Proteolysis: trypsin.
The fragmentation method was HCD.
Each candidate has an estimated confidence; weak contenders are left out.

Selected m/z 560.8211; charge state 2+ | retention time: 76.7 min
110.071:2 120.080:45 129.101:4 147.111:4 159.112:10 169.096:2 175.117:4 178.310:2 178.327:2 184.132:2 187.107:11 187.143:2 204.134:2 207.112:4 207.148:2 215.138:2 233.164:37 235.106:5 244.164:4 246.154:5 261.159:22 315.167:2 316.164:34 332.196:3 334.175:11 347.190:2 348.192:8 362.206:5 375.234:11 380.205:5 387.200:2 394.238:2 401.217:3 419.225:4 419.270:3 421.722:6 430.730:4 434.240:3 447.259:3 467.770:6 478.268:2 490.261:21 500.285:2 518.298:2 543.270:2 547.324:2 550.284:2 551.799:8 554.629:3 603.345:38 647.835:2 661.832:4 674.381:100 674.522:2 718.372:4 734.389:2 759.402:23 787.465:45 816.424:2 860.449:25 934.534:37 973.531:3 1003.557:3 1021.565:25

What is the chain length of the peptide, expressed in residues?
Number of residues: 10.

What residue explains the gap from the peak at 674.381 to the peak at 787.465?
Subtraction gives 113.084, which matches the residue mass of leucine or isoleucine (L/I) (113.084).

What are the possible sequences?
VSFLALDSLR
How sure: 99%
Not ruled out: none found

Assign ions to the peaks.
175.117: y1; 375.234: y3; 490.261: y4; 603.345: y5; 674.381: y6; 787.465: y7; 394.238: y7²⁺; 934.534: y8; 467.770: y8²⁺; 1021.565: y9; 187.107: b2; 334.175: b3; 447.259: b4; 518.298: b5; 1003.557: y9-H2O; 169.096: b2-H2O; 316.164: b3-H2O; 500.285: b5-H2O; 159.112: a2; 207.112: int(SF-CO); 233.164: int(FL-CO); 235.106: int(SF); 261.159: int(FL); 332.196: int(FLA); 348.192: int(SFL); 419.225: int(SFLA); 120.080: Imm-F

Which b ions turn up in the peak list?
b2, b3, b4 and b5.

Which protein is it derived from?
Sec7 guanine nucleotide exchange factor (AAT19DRAFT_10321, A0A2T0A0G0, Rhodotorula toruloides), residues 1490 to 1499; number of other genes with the same peptide: 3.